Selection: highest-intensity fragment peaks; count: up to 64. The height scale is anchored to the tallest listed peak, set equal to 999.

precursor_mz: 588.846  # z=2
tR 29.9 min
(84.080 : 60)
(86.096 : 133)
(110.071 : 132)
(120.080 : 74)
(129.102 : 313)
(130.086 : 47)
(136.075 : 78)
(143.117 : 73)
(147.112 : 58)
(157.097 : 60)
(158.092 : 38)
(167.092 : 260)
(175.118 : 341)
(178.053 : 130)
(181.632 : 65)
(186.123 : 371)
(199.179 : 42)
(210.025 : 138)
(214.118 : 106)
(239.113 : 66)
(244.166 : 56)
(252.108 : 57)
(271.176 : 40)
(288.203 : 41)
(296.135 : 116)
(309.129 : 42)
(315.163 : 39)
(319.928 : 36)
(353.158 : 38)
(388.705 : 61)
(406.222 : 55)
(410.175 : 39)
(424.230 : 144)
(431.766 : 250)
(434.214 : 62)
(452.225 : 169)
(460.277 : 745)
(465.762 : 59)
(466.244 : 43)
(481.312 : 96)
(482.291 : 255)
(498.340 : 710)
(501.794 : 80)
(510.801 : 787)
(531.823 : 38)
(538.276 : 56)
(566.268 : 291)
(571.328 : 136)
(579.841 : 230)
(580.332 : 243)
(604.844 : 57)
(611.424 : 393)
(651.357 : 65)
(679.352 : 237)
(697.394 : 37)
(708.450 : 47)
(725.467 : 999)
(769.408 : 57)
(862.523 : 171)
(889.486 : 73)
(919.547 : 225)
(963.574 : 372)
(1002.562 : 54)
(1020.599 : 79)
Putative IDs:
1. [Carbamidomethyl]-GVTHNIPLLR: 0.80
2. GVTH[Carbamidomethyl]NIPLLR: 0.05
Species: Mus musculus
Measured neutral mass: 1175.677 Da
Annotation, taking the likeliest candidate:
175.118 y1
288.203 y2
498.340 y4
611.424 y5
725.467 y6
862.523 y7
431.766 y7++
963.574 y8
482.291 y8++
531.823 y9++
214.118 b2
315.163 b3
452.225 b4
566.268 b5
679.352 b6
388.705 b7++
889.486 b8
501.794 b9++
158.092 y1-NH3
271.176 y2-NH3
481.312 y4-NH3
434.214 b4-H2O
186.123 a2
424.230 a4
538.276 a5
651.357 a6
579.841 precursor-H2O++
580.332 precursor-NH3++
239.113 internal-TH
252.108 internal-HN
353.158 internal-THN
466.244 internal-THNI
86.096 immonium L/I
110.071 immonium H

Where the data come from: The sample was taken from Mus musculus. Conditions of this sample: material: keratinocytes; genotype: Cre-inducible TurboID-MAP3K1 transgenic. The protease used was trypsin. Acquired on Orbitrap Eclipse with HCD.